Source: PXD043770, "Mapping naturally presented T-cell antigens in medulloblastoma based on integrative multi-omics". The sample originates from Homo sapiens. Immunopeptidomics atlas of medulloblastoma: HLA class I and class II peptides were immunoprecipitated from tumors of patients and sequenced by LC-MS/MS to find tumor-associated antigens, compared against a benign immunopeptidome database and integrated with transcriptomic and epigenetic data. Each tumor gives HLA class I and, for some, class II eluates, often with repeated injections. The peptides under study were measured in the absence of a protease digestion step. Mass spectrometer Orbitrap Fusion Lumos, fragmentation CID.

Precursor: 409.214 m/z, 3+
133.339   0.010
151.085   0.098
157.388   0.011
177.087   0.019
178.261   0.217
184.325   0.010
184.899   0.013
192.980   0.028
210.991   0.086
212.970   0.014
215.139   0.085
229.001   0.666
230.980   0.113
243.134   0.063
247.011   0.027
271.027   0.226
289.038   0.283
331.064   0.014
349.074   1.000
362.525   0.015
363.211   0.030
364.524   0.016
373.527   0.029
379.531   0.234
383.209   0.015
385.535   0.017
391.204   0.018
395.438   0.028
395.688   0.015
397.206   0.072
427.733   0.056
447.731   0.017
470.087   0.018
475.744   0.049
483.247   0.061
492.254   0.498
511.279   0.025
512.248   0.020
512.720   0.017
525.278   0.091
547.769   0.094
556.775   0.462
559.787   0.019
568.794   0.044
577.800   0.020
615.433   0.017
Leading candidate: LEEERRHVSA (prob. 99%)
PTMs: none
Monoisotopic mass: 1224.6211 Da
Share of listed intensity explained: 32%
Bonds covered: 7 of 9
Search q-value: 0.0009
Protein match: Catenin delta-1 (CTNND1, O60716)
Position in protein: 30-39
Measured neutral mass: 1224.620 Da
Order taken from the database: R5-H7
Peaks accounted for:
492.25  y8++
556.78  y9++
547.77  y9-H2O++
525.28  b8++
215.14  a2
243.13  b2
483.25  y8-H2O++
427.73  y7++
475.74  b7++
568.79  b9++
363.21  y6++
559.79  b9-H2O++
177.09  y2